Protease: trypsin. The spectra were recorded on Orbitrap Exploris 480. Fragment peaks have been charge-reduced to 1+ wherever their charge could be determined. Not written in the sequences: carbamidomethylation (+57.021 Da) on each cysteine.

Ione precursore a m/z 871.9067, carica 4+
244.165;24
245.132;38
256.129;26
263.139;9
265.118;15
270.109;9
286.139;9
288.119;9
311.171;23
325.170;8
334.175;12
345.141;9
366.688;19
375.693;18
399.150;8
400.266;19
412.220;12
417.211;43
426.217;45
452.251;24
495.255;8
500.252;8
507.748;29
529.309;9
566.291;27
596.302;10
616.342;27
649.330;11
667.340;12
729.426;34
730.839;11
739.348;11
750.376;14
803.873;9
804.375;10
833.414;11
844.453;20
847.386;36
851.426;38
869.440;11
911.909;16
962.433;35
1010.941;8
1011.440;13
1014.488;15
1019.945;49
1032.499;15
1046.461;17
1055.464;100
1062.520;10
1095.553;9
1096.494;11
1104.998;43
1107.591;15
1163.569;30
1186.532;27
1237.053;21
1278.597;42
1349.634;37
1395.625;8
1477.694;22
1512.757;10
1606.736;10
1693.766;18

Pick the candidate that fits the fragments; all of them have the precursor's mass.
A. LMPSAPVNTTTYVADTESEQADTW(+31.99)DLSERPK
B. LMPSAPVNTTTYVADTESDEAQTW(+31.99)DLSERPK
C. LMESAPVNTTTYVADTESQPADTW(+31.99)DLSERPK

Option: A; peptide: LMPSAPVNTTTYVADTESEQADTW(+31.99)DLSERPK. The number of matched b and y ions is 25 for A, 21 for B and 11 for C.

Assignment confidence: 90%
Interpreted peaks: 244.17 y2; 245.13 b2; 256.13 internal-PSA; 263.14 internal-YV; 265.12 internal-TY; 270.11 internal-ADT-18; 286.14 internal-VAD; 288.12 internal-ADT; 311.17 internal-PVN; 334.18 internal-YVA; 345.14 internal-SEQ; 400.27 y3; 412.22 internal-PVNT; 452.25 internal-PSAPV; 500.25 b5; 529.31 y4; 566.29 internal-PSAPVN; 616.34 y5; 729.43 y6; 730.84 y12-17^2; 739.35 y12^2; 803.87 y13^2; 804.38 y13^2+i; 844.45 y7; 847.39 y14^2; 911.91 y15^2; 962.43 y16^2; 1010.94 y17-18^2; 1011.44 y17-17^2; 1019.95 y17^2; 1046.46 y18-18^2; 1055.46 y18^2; 1062.52 y8; 1095.55 b11-18; 1096.49 y19-17^2; 1105.00 y19^2; 1163.57 y9; 1186.53 y20^2; 1237.05 y21^2; 1278.60 y10; 1349.63 y11; 1477.69 y12; 1606.74 y13; 1693.77 y14